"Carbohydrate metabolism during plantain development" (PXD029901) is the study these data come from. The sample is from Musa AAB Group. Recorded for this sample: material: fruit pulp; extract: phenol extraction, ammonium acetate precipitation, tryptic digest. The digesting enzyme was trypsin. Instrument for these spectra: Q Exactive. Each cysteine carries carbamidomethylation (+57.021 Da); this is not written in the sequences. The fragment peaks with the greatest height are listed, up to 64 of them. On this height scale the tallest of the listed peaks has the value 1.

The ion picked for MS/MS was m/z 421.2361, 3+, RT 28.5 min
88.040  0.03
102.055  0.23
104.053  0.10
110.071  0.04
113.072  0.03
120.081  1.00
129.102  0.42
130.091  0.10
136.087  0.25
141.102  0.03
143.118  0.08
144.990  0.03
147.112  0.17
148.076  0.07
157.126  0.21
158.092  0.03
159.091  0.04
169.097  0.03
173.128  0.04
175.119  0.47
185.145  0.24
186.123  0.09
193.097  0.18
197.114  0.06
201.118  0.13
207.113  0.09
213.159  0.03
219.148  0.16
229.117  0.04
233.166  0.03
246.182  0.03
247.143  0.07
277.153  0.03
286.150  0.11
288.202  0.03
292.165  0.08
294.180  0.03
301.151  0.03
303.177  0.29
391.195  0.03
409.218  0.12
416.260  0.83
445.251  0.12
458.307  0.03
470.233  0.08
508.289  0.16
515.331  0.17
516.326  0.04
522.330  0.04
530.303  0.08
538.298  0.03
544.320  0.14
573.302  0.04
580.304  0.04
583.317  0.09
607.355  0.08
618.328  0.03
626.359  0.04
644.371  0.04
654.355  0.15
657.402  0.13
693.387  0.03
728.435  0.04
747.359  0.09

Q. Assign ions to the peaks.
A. 175.119 y1, 303.177 y2, 416.260 y3, 515.331 y4, 644.371 y5, 391.195 b3, 618.328 b5, 747.359 b6, 158.092 y1-17, 286.150 y2-17, 626.359 y5-18, 301.151 b5-17^2+, 213.159 internal-VI, 229.117 internal-DL, 88.040 imm D, 102.055 imm E, 120.081 imm F

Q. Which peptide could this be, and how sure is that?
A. FKDLNEVIQR - 99%

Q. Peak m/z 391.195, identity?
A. m/z 391.195 is labelled b3, which refers to the first 3 residues (FKD), charge 1+.

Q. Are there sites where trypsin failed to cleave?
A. 1 missed: after K2.